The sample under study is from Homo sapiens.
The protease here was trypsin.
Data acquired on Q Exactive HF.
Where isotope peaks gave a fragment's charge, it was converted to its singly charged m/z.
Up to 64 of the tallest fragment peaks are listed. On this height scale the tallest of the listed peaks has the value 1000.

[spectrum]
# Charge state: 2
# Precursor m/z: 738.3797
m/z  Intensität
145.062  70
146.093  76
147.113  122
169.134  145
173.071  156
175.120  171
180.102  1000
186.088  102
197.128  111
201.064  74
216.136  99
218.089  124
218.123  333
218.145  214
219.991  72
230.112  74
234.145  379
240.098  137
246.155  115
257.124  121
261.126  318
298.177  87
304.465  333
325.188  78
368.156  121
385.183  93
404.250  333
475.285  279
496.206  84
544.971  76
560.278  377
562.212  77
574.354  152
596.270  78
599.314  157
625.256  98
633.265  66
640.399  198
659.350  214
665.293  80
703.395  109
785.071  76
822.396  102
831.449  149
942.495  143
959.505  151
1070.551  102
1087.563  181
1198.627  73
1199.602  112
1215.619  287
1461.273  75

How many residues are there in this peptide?
Peptide length = 13 residues.

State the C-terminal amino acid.
K (lysine).

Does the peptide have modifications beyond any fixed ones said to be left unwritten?
Yes, the peptide carries oxidation on M2.

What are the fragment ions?
mz,ion
147.113,y1
197.128,b2-CH4SO
216.136,y2-H2O
234.145,y2
261.126,b2
325.188,b3-CH4SO
385.183,internal-QQQ
404.250,y4
475.285,y5
574.354,y6
599.314,y11-H2O++
703.395,y7
831.449,y8
942.495,y9-NH3
959.505,y9
1070.551,y10-NH3
1087.563,y10
1198.627,y11-NH3
1215.619,y11

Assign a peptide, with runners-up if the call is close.
LM(+15.99)QQQQEVAGLSK
Match confidence: confident, 99%

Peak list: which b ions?
b2.

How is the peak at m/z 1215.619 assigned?
Ion y11 is the peak at m/z 1215.619: the last 11 residues (QQQQEVAGLSK), charge 1+.

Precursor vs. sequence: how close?
Taking 738.3798 as the calculated m/z, the error equals -0.1 ppm.

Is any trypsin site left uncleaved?
Zero.